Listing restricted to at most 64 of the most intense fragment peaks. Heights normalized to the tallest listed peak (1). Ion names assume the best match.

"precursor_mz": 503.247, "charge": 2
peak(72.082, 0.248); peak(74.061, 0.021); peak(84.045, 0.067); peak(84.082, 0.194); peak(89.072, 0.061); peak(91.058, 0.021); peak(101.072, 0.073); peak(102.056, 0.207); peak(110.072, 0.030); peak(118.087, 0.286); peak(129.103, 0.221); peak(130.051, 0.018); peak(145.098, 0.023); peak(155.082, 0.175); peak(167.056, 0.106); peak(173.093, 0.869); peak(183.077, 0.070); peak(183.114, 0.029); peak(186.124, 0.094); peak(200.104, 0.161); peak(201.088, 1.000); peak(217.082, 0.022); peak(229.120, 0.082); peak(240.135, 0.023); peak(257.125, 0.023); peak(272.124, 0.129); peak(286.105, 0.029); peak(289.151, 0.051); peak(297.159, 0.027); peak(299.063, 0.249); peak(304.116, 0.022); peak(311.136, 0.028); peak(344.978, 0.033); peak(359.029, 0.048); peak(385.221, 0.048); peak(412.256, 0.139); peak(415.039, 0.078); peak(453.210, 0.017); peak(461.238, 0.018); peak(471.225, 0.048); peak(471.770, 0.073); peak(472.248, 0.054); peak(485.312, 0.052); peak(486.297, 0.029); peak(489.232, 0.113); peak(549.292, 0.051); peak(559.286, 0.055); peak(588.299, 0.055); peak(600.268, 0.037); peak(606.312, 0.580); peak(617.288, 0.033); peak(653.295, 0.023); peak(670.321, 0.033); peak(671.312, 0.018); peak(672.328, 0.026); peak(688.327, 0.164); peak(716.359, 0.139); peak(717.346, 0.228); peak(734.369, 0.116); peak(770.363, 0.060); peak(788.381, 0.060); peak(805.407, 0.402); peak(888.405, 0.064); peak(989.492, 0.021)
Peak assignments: 118.09 y_1 +V; 549.29 y_5; 606.31 y_6 +G; 734.37 y_7 +Q; 805.41 y_8 +A; 201.09 b_2 +AE; 272.12 b_3 +A; 672.33 b_7; 888.41 b_9 +SE; 229.12 y_2-H2O; 588.30 y_6-H2O; 716.36 y_7-H2O; 717.35 y_7-NH3; 788.38 y_8-NH3; 183.08 b_2-H2O; 173.09 a_2; 186.12 internal-GK; 200.10 internal-AQ; 217.08 internal-SE; 257.13 internal-AQG; 286.11 internal-SSE-H2O; 304.12 internal-SSE; 385.22 internal-AQGK; 72.08 imm(V); 84.05 imm(E-H2O); 84.08 imm(K-NH3); 101.07 imm(Q); 102.06 imm(E)
Top hit: AEAQGKSSEV
ID confidence: secure
PTMs: none | Chemical formula: C40H68N12O18 | Backbone bonds with an ion: 6 of 9 | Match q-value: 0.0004 | Protein: 5'-AMP-activated protein kinase catalytic subunit alpha-1 (PRKAA1, Q13131) | Species: Homo sapiens | Observed mass: 1004.479 Da | Order not fixed by the main ion series: A1-E2, K6-S7, S8-E9

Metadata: Taxon: Homo sapiens. Conditions of this sample: extract: MHC class I immunoprecipitated peptides. Peptides analyzed as is, no protease digest. Instrument for these spectra: orbitrap.